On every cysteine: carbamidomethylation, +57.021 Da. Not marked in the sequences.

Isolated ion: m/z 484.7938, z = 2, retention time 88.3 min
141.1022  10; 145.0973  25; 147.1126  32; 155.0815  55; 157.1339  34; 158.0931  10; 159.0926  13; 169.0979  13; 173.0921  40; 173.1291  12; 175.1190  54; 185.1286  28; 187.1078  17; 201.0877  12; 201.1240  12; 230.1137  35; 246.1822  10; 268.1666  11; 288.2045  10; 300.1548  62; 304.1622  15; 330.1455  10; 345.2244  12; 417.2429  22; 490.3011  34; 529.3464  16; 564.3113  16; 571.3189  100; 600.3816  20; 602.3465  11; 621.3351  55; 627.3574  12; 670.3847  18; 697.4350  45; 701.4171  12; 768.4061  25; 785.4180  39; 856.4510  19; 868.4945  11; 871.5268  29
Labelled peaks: y1 147.11, y2 246.18, y5 602.35, y6 701.42, y8 871.53, b2 155.08, b3 268.17
Assignment: PGLVDQLVK (confidence 98%)
Mods: none
Calculated monoisotopic mass: 967.5702 Da
Precursor mass error: +2.9 ppm
Cleavages seen: 6 of 8
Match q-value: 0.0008
Organism: Rattus norvegicus
Observed mass: 967.573 Da
Order taken from the database: D5-L7

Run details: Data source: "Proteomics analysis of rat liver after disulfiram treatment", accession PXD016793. In terms of species, the sample is from Rattus norvegicus. Conditions of this sample: strain: Sprague-Dawley; material: liver; treatment: disulfiram; dose: 100 mg/kg body weight; medium: standard diet; time: 12 weeks. The proteins were cleaved with trypsin. MS instrument: Q Exactive | fragmentation: HCD.